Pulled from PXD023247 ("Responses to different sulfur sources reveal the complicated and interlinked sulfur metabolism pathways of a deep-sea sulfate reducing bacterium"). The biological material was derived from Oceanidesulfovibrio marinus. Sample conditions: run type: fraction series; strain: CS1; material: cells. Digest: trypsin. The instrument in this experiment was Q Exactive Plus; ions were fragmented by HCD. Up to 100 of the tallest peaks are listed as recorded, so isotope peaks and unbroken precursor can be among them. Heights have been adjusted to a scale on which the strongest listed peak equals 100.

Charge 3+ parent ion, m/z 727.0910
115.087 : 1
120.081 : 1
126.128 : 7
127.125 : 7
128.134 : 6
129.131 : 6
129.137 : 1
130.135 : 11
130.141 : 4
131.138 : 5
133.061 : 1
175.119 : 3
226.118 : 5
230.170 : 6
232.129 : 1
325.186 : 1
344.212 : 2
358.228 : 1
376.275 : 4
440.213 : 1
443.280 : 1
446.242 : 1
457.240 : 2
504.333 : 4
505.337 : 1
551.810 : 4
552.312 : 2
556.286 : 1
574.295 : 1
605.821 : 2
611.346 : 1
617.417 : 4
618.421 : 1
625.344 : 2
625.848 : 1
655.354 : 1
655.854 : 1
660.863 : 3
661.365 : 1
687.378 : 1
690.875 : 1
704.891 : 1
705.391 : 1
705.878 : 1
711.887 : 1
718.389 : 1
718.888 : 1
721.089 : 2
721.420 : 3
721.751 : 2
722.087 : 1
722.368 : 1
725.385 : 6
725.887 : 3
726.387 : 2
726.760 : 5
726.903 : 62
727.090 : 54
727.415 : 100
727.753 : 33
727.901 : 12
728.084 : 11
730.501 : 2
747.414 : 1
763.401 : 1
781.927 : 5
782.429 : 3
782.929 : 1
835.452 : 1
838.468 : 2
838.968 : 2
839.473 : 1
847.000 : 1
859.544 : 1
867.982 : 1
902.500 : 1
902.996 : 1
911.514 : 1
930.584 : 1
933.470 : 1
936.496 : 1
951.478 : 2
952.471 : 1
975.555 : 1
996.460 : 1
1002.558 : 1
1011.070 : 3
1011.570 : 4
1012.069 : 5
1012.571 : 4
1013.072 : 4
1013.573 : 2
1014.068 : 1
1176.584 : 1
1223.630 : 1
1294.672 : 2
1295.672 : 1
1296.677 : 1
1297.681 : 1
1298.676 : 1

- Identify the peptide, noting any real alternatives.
  [+229.1629]-QEK[+229.1629]EEFAELLQK[+229.1629], confident, 99%

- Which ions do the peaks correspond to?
  imm(F) at 120.08, reporter ion at 126.13, reporter ion at 127.13, reporter ion at 128.13, reporter ion at 129.13, reporter ion at 129.14, reporter ion at 130.14, reporter ion at 130.14, reporter ion at 131.14, intact tag at 230.17, b1 at 358.23, y1 at 376.28, y2 at 504.33, y2 M+1 at 505.34, b5++ at 551.81, b5++ M+1 at 552.31, y3 at 617.42, y3 M+1 at 618.42, b6++ at 625.34, b6++ M+1 at 625.85, b7++ at 660.86, b7++ M+1 at 661.37, prec-H2O+++ at 721.09, prec-NH3+++ at 721.42, prec-NH3+++ M+1 at 721.75, prec-NH3+++ M+2 at 722.09, b8++ at 725.39, b8++ M+1 at 725.89, b8++ M+2 at 726.39, prec+++ at 727.09, y4 at 730.50, b9++ at 781.93, b9++ M+1 at 782.43, b9++ M+2 at 782.93, b10++ at 838.47, b10++ M+1 at 838.97, b10++ M+2 at 839.47, y10++ at 847.00, y5 at 859.54, b11++ at 902.50, b11++ M+1 at 903.00, y11++ at 911.51, y6 at 930.58

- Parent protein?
  Tetratricopeptide repeat protein (E8L03_12935, A0ABX6NHP7), residues 46 to 57; it is shared, with other genes numbering 1.

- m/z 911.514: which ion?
  Ion: y11++. m/z: 911.514. Corresponds to the last 11 residues (EKEEFAELLQK), charge 2+.

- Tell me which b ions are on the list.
  b1, b5, b6, b7, b8, b9, b10 and b11.